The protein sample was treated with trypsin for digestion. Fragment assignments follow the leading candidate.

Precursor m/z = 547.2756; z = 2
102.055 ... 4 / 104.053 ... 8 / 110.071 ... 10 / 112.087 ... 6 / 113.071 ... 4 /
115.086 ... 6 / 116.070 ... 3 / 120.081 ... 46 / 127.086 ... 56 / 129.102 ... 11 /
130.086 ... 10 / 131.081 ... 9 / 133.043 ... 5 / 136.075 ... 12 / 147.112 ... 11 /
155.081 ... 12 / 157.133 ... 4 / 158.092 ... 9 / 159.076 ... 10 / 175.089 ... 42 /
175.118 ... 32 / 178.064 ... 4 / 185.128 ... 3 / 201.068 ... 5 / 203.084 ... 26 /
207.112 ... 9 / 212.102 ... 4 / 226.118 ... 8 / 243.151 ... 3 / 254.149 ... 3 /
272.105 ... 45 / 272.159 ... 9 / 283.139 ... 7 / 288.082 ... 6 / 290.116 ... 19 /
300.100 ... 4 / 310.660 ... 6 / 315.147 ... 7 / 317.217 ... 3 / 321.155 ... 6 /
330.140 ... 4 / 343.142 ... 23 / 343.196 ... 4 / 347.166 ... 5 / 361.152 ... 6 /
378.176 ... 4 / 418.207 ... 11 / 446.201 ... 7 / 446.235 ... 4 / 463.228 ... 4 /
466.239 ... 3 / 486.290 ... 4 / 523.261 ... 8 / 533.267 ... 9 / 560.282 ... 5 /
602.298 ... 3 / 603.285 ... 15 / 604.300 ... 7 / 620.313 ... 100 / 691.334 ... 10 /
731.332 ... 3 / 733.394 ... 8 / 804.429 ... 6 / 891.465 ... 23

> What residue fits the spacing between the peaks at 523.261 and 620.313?
With a residue mass of 97.053, proline (P) matches the gap of 97.052.

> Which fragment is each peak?
104.053 -> imm. M | 112.087 -> imm. R-NH3 | 127.086 -> internal PG-CO | 131.081 -> internal SA-CO | 136.075 -> imm. Y | 155.081 -> internal PG | 157.133 -> internal AI-CO | 158.092 -> y1-NH3 | 159.076 -> internal SA | 175.089 -> a2 | 175.118 -> y1 | 185.128 -> internal AI | 203.084 -> b2 | 226.118 -> internal PGA | 254.149 -> internal SAI-H2O | 272.105 -> b3-H2O | 272.159 -> internal SAI | 283.139 -> internal PGAG | 290.116 -> b3 | 310.660 -> y6²⁺ | 321.155 -> y2-NH3 | 343.142 -> b4-H2O | 361.152 -> b4 | 378.176 -> y3-NH3 | 446.201 -> internal PGAGY | 446.235 -> y9²⁺ | 466.239 -> y4 | 523.261 -> y5 | 603.285 -> y6-NH3 | 620.313 -> y6 | 733.394 -> y7 | 804.429 -> y8 | 891.465 -> y9

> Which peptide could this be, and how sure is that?
AMSAIPGAGYR [almost certain]

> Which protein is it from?
Alpha-1-macroglobulin (A1m, Q63041), residues 708 to 718 (not unique: other genes encoding it, 1).

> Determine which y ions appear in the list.
y1, y4, y5, y6, y7, y8 and y9.

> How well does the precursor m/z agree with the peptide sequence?
We calculate m/z 547.2766, so the error is -1.8 ppm.

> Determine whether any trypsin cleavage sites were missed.
None.